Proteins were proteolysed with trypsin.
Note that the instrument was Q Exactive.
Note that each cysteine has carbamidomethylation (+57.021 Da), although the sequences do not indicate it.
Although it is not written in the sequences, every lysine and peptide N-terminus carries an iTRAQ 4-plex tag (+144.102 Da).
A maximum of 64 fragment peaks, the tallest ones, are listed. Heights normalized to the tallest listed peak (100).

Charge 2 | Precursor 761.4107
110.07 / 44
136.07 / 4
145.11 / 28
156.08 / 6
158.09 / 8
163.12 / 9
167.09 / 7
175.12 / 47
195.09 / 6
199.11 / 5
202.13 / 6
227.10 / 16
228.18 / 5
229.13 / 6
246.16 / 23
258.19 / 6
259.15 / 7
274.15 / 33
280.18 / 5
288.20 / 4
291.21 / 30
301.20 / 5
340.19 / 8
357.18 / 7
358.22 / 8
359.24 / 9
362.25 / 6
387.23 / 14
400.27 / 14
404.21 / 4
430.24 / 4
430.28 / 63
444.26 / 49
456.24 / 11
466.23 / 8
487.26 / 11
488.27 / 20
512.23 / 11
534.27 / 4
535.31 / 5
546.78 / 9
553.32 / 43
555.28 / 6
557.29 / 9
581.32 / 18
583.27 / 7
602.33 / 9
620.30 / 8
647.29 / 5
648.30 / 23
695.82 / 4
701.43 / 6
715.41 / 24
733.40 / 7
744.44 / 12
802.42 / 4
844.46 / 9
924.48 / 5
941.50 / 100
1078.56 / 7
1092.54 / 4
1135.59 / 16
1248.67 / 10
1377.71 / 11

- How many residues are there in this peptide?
  13 residues in total.

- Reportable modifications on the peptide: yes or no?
  No modifications to list.

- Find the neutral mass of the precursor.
  Neutral mass = 2 × (m/z − 1.00728) = 1520.807 Da.

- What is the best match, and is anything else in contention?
  ELGHPEIGDAIAR (prob. 99%)

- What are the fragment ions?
  175.12: y1; 246.16: y2; 359.24: y3; 430.28: y4; 602.33: y6; 715.41: y7; 844.46: y8; 941.50: y9; 1078.56: y10; 1135.59: y11; 1248.67: y12; 274.15: b1; 387.23: b2; 444.26: b3; 581.32: b4; 404.21: b6 2+; 1092.54: b9; 546.78: b9 2+; 158.09: y1-NH3; 229.13: y2-NH3; 924.48: y9-NH3; 553.32: a4; 167.09: internal-GH-CO; 195.09: internal-GH; 199.11: internal-PE-CO; 227.10: internal-PE; 340.19: internal-PEI; 357.18: internal-IGDA; 512.23: internal-PEIGD; 583.27: internal-PEIGDA; 110.07: immonium H; 145.11: tag ion

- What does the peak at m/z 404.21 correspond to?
  The identity of the m/z 404.21 peak is b6 2+: the first 6 residues (ELGHPE), charge 2+.